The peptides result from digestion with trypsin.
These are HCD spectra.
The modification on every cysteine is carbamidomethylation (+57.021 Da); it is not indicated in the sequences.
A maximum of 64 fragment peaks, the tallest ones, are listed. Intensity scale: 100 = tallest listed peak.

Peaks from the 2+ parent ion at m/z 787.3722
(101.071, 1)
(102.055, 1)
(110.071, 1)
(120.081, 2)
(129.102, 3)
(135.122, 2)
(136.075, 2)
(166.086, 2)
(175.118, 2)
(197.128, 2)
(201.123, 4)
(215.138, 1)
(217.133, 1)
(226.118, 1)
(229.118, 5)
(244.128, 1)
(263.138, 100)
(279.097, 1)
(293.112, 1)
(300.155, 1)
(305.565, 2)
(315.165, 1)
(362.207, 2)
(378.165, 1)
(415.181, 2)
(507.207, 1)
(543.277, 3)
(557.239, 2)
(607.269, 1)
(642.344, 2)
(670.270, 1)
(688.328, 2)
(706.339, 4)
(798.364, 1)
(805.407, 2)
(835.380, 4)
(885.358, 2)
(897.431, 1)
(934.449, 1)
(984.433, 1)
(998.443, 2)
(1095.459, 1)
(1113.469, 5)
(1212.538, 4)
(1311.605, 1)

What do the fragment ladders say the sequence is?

The neutral mass of the precursor (m/z 787.3722, 2+) is 1572.730 Da.

y series read C-terminus first; origin at water plus a proton (19.018):
y1 166.086: +147.068 = F
y2 263.138: +97.052 = P
y3 362.207: +99.069 = V
From: last y ion; to: whole peptide (MH+); difference: 1211.53 = a gap (residues unknown)

b ions, from the N-terminus, starting at a proton (1.007):
b2 229.118: +228.111 = a gap that could be D + L/I, or E + V, or M + P
b3 300.155: +71.037 = A
b4 415.181: +115.026 = D
b5 543.277: +128.096 = K
b6 706.339: +163.062 = Y
b7 835.380: +129.041 = E
b8 998.443: +163.063 = Y
b9 1113.469: +115.026 = D
b10 1212.538: +99.069 = V
b11 1311.605: +99.067 = V
MH+ less water exceeds the last b ion by 244.12, corresponding to a gap that could be F + P, or L/I + M

Result: [gap 228.111]ADKYEYDVVPF, incomplete where a mass is shown.

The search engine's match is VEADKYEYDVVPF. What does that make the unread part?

228.111: VE, 228.111 by calculation
Whole peptide: calculated 1572.735 Da, measured 1572.730.

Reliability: 99%
What each peak is: 166.09 y1, 263.14 y2, 362.21 y3, 229.12 b2, 300.16 b3, 415.18 b4, 543.28 b5, 706.34 b6, 835.38 b7, 998.44 b8, 1113.47 b9, 557.24 b9²⁺, 1212.54 b10, 1311.61 b11, 688.33 b6-H2O, 1095.46 b9-H2O, 201.12 a2, 197.13 int. VP, 244.13 int. DK, 279.10 int. YD, 293.11 int. YE, 315.17 int. ADK, 378.17 int. YDV, 507.21 int. EYDV, 102.06 immonium E, 120.08 immonium F, 136.08 immonium Y